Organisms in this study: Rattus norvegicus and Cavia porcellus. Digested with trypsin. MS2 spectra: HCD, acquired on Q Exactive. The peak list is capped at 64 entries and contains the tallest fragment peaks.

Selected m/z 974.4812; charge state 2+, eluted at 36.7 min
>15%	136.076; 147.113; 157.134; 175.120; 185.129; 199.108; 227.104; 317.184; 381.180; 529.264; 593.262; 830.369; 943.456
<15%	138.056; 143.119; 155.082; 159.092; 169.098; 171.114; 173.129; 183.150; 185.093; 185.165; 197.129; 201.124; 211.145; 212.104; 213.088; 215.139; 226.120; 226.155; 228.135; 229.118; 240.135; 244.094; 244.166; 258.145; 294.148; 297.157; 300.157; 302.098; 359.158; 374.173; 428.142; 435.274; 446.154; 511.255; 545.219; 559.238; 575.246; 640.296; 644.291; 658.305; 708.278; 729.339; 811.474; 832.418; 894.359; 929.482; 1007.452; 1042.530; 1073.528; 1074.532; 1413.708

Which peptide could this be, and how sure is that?
IAVGSDADLVIWDPDSM(ox)K
Estimated probability: 98%

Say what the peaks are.
147.113 = y1; 157.134 = a2; 159.092 = Imm-W; 185.129 = b2; 228.135 = int. AVG; 294.148 = y2; 300.157 = int. ADL; 302.098 = int. DAD; 317.184 = y3-CH4SO; 359.158 = int. VGSD; 381.180 = y3; 529.264 = y5-CH4SO; 575.246 = y5-H2O; 593.262 = y5; 644.291 = y6-CH4SO; 708.278 = y6; 729.339 = b8; 830.369 = y7-CH4SO; 894.359 = y7; 943.456 = y8-CH4SO; 1007.452 = y8